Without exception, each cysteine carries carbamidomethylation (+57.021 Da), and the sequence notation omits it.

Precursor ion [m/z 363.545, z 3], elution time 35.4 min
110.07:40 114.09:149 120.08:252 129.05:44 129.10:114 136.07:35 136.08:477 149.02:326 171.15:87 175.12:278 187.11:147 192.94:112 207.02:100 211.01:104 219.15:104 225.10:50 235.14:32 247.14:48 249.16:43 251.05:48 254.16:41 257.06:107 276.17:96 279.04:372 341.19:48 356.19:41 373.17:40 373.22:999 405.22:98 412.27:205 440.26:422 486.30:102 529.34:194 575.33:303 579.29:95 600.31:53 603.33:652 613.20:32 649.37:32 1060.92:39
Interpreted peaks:
ion	m/z
y1	175.12
y2	276.17
y3	373.22
y3²⁺	187.11
y4	486.30
y5	649.37
b2	254.16
b3	341.19
b4	440.26
b5	603.33
y3-NH3	356.19
y4-NH3²⁺	235.14
a4	412.27
a5	575.33
imm(Y)	136.08
Proposed peptide: RPSVYLPTR, 99%
Mods: none; Molecular formula: C49H81N15O13; Theoretical neutral mass: 1087.6138 Da; Explained intensity: 59%; Cleavages seen: 7 of 8; Measured neutral mass: 1087.613 Da; Order not fixed by the main ion series: R1-P2

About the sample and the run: Source species: Homo sapiens. The peptides result from digestion with trypsin. For these spectra the fragmentation method was HCD.